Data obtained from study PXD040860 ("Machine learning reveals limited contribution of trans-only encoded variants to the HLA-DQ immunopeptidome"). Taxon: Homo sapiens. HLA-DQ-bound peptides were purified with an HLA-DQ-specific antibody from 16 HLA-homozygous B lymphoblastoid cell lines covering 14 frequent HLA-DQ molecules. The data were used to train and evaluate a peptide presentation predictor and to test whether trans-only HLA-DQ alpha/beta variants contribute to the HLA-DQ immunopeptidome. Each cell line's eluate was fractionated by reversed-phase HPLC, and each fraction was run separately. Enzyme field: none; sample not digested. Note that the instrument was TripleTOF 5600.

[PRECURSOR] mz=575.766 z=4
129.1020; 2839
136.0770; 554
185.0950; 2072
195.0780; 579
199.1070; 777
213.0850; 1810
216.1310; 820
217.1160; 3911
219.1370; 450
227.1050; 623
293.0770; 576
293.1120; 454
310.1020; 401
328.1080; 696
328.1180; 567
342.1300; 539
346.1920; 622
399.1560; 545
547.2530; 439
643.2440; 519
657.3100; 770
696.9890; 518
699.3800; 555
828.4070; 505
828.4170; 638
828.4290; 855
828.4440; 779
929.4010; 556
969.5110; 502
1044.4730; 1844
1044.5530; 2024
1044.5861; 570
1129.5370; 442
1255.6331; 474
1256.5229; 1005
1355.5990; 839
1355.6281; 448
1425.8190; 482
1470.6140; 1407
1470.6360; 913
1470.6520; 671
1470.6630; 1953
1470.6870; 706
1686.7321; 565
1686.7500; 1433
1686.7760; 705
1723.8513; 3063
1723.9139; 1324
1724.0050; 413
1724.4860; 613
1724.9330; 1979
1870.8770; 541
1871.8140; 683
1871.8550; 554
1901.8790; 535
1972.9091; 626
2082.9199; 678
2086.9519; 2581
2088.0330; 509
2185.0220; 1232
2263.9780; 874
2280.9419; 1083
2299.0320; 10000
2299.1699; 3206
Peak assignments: 185.0950 -> a2+, 195.0780 -> b2-H2O+, 199.1070 -> y2-H2O+, 213.0850 -> b2+, 217.1160 -> y2+, 310.1020 -> b3-H2O+, 328.1180 -> b3+, 342.1300 -> internal PED, 399.1560 -> b4+, 643.2440 -> internal PEDWD, 1044.4730 -> y18++, 1044.5530 -> y9+, 1256.5229 -> b11+, 1686.7500 -> y14+, 1901.8790 -> y16+, 1972.9091 -> y17+, 2088.0330 -> y18+, 2185.0220 -> y19+
Leading candidate: DPDASKPEDWDERAKIDDPT [probable]
Modifications: none | Explained intensity: 29% | Bond coverage: 7 of 19 | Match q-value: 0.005 | Precursor neutral mass: 2299.035 Da | Order taken from the database: S5-K6, P7-D11, E12-D18, P19-T20